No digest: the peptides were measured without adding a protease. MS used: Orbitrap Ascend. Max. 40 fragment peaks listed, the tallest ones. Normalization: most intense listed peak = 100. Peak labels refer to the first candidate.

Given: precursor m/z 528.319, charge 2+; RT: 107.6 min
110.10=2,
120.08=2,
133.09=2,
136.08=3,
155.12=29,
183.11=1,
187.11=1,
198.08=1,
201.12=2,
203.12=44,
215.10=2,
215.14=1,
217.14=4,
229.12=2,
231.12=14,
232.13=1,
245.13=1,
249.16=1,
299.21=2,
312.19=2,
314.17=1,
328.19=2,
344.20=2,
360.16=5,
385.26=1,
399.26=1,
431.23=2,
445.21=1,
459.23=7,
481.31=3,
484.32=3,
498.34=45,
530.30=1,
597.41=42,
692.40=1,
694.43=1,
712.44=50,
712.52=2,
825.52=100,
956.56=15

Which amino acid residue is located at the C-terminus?
Leucine or isoleucine, symbol L/I.

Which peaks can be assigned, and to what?
* 187.11 = DV-CO internal
* 201.12 = LD-CO internal
* 203.12 = a2
* 215.10 = DV internal
* 217.14 = ML-CO internal
* 229.12 = LD internal
* 231.12 = b2
* 245.13 = ML internal
* 299.21 = y5 2+
* 328.19 = LDV internal
* 344.20 = b3
* 360.16 = MLD internal
* 431.23 = a4
* 459.23 = b4
* 481.31 = y4-NH3
* 498.34 = y4
* 597.41 = y5
* 694.43 = y6-H2O
* 712.44 = y6
* 825.52 = y7
* 956.56 = y8

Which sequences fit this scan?
VMLDVPIRL (99%)

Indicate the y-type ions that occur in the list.
y4, y5, y6, y7 and y8.

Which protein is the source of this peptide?
Ras GTPase-activating protein nGAP (RASAL2, Q9UJF2), residues 725 to 733.

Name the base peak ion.
Ion y7 is the peak at m/z 825.52: the last 7 residues (LDVPIRL), charge 1+.